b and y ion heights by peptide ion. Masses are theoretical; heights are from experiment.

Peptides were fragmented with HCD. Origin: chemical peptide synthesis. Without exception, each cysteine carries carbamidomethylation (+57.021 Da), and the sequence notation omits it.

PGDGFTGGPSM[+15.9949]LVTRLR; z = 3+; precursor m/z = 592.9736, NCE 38
```
155.081,73 "b2"
175.119,78 "y1"
222.656,2 "y3++"
270.108,100 "b3"
288.203,20 "y2"
327.130,61 "b4"
379.256,5 "y6++"
444.304,5 "y3"
474.198,10 "b5"
544.816,5 "y9++"
545.352,12 "y4"
573.327,12 "y10++"
601.837,34 "y11++"
644.420,10 "y5"
652.361,39 "y12++"
725.895,10 "y13++"
754.406,29 "y14++"
757.504,10 "y6"
811.920,5 "y15++"
```

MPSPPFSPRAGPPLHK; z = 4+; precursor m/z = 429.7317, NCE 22
```
147.113,6 "y1"
229.101,11 "b2"
284.172,6 "y2"
316.133,6 "b3"
353.873,3 "y10+++"
413.185,14 "b4"
435.247,15 "y12+++"
467.598,100 "y13+++"
486.791,52 "y9++"
494.309,18 "y4"
496.609,15 "y14+++"
510.238,23 "b5"
528.960,99 "y15+++"
530.307,70 "y10++"
563.279,43 "b11++"
603.841,36 "y11++"
611.805,3 "b12++"
652.367,52 "y12++"
657.307,12 "b6"
700.893,32 "y13++"
744.410,13 "y14++"
```

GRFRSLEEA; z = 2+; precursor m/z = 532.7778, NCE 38
```
214.130,27 "b2"
219.098,14 "y2"
259.153,51 "b4++"
302.669,35 "b5++"
359.211,16 "b6++"
423.733,100 "b7++"
488.254,57 "b8++"
704.357,14 "y6"
851.426,81 "y7"
```

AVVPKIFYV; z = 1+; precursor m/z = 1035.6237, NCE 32
```
171.113,17 "b2"
270.181,23 "b3"
281.150,11 "y2"
367.234,4 "b4"
428.218,2 "y3"
495.329,7 "b5"
541.302,4 "y4"
608.413,65 "b6"
669.397,9 "y5"
755.481,30 "b7"
766.450,100 "y6"
865.518,9 "y7"
918.545,9 "b8"
```

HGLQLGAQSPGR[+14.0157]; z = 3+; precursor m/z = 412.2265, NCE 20
```
172.108,19 "y3++"
189.135,3 "y1"
195.088,1 "b2"
215.624,10 "y4++"
218.619,10 "b4++"
246.156,4 "y2"
275.161,25 "b5++"
279.653,12 "y5++"
303.672,56 "b6++"
308.172,3 "b3"
315.172,3 "y6++"
339.190,31 "b7++"
343.209,66 "y3"
343.683,1 "y7++"
400.225,4 "y8++"
403.219,7 "b8++"
430.241,100 "y4"
436.230,68 "b4"
446.735,24 "b9++"
549.314,27 "b5"
558.299,63 "y5"
606.336,97 "b6"
629.337,19 "y6"
677.373,42 "b7"
686.358,21 "y7"
799.442,1 "y8"
805.432,13 "b8"
892.464,2 "b9"
```